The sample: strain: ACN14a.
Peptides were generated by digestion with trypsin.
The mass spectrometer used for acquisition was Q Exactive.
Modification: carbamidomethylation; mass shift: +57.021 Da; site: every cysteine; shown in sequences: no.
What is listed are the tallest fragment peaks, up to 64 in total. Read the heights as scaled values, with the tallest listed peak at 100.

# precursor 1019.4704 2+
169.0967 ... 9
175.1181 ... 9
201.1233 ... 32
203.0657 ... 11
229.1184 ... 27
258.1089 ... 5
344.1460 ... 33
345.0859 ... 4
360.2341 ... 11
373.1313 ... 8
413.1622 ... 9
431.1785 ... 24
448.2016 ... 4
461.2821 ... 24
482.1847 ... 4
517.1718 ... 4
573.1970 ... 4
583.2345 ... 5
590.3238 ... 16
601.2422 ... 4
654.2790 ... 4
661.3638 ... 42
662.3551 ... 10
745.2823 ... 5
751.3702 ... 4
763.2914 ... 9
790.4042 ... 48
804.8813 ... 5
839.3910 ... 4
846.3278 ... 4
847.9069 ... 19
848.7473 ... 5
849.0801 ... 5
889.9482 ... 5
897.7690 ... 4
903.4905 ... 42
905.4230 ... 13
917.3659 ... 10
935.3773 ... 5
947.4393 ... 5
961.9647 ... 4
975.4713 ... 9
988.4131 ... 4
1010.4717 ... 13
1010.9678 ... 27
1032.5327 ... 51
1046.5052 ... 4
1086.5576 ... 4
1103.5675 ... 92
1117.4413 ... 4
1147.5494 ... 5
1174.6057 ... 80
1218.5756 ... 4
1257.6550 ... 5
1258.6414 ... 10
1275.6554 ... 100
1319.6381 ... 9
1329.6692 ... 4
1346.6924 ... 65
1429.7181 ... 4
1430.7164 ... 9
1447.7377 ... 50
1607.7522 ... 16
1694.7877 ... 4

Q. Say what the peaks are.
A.
- 201.1233: a2
- 203.0657: int(DS)
- 229.1184: b2
- 344.1460: b3
- 360.2341: y3
- 413.1622: b4-H2O
- 431.1785: b4
- 461.2821: y4
- 573.1970: b5-H2O
- 590.3238: y5
- 661.3638: y6
- 745.2823: b7-H2O
- 763.2914: b7
- 790.4042: y7
- 839.3910: y16-NH3++
- 846.3278: b8-H2O
- 847.9069: y16++
- 903.4905: y8
- 905.4230: y17++
- 917.3659: b9-H2O
- 935.3773: b9
- 961.9647: y18++
- 988.4131: b10-H2O
- 1010.4717: prec-H2O++
- 1010.9678: prec-NH3++
- 1032.5327: y9
- 1103.5675: y10
- 1117.4413: b11-H2O
- 1174.6057: y11
- 1257.6550: y12-H2O
- 1258.6414: y12-NH3
- 1275.6554: y12
- 1329.6692: y13-NH3
- 1346.6924: y13
- 1429.7181: y14-H2O
- 1430.7164: y14-NH3
- 1447.7377: y14
- 1607.7522: y15
- 1694.7877: y16

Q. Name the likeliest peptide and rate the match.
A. DLDSCTATAAEIEAETGRK (very strong, 99%)

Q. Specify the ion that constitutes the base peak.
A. At m/z 1275.6554 the ion is y12, which denotes the last 12 residues (TAAEIEAETGRK), charge 1+.

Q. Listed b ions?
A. b2, b3, b4, b7 and b9.

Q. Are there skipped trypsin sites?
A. Missed after R18; count 1.

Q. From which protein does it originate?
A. 3-oxoacyl-[acyl-carrier protein] reductase (FRAAL3560, Q0RJV7), residues 45 to 63.